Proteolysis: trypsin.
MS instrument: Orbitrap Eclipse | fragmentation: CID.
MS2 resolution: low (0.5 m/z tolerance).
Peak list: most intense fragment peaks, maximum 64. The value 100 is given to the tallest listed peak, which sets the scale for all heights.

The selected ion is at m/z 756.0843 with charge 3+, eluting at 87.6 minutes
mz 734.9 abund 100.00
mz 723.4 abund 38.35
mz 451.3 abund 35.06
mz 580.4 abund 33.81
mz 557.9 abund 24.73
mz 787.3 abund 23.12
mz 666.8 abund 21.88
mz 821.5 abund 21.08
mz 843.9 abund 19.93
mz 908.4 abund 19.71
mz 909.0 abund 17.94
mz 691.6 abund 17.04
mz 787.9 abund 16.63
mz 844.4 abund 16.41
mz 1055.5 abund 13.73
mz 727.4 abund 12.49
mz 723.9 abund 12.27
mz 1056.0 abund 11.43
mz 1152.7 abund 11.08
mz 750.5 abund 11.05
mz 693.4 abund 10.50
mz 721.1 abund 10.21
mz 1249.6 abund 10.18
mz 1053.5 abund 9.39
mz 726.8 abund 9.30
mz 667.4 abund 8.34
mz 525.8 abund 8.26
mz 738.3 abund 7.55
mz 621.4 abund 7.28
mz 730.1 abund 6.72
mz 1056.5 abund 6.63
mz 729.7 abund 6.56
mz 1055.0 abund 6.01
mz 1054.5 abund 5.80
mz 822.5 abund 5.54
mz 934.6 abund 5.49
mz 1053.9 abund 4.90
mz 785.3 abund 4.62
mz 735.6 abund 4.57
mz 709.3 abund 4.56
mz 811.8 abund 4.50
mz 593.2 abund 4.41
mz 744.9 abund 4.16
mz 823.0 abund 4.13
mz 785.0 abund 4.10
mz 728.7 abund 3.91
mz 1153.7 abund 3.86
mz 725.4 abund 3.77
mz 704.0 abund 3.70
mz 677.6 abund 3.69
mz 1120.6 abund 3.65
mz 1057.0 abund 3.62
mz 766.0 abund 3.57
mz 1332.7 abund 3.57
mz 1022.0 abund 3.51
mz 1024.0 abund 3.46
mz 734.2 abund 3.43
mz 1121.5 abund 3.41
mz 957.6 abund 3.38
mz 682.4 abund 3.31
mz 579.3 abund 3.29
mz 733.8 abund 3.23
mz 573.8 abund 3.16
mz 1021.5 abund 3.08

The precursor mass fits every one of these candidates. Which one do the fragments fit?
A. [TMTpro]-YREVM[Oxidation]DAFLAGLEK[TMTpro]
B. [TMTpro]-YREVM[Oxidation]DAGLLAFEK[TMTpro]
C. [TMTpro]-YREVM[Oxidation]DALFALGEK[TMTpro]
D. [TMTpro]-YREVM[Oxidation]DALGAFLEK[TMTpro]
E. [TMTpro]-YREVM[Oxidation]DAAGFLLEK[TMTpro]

A fits best. The matched b and y ions number 15 for A, 11 for B, 10 for C, 10 for D and 10 for E.

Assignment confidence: high, 99%
Peak labels: b9^2 723.4, y1 451.3, y2 580.4, b6^2 557.9, b11^2 787.3, b8^2 666.8, y5 821.5, b12^2 843.9, b13^2 908.4, y8 1152.7, y4 750.5, y3 693.4, y5 iso1 822.5, y6 934.6, y8 iso1 1153.7, a3 725.4, b8 1332.7